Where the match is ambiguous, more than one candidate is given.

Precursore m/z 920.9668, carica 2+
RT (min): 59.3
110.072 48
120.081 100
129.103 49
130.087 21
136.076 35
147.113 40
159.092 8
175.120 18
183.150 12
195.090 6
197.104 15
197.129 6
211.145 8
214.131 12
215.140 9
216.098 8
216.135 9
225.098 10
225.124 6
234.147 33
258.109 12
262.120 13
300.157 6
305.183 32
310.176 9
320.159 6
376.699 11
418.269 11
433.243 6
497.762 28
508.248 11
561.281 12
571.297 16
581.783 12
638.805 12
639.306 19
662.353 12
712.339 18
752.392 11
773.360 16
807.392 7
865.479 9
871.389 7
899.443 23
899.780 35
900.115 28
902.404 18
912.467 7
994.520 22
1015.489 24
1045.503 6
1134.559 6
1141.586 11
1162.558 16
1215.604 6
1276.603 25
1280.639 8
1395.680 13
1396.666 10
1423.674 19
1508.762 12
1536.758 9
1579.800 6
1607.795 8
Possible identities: {"GRPSYPDELFNFIASK": 0.99}
Monoisotopic mass: 1839.9155 Da | Explained intensity: 60% | Cleavages seen: 11 of 15 | Measured neutral mass: 1839.919 Da | Order not fixed by the main ion series: G1-R2, P3-Y5, P6-D7
Labelled peaks:
y1 147.113
y2 234.147
y3 305.183
y4 418.269
b2 214.131
b5 561.281
b7 773.360
b8 902.404
b9 1015.489
b9^2 508.248
b10 1162.558
b10^2 581.783
b11 1276.603
b11^2 638.805
b12 1423.674
b12^2 712.339
b13 1536.758
b14 1607.795
y1-H2O 129.103
y1-NH3 130.087
y2-H2O 216.135
y6-NH3 662.353
b2-NH3 197.104
a10 1134.559
a12 1395.680
a13 1508.762
a14 1579.800
internal-FN 262.120
immonium F 120.081
immonium Y 136.076
b11^2+i 639.306

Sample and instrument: Digested with trypsin. Ion dissociation was performed by HCD.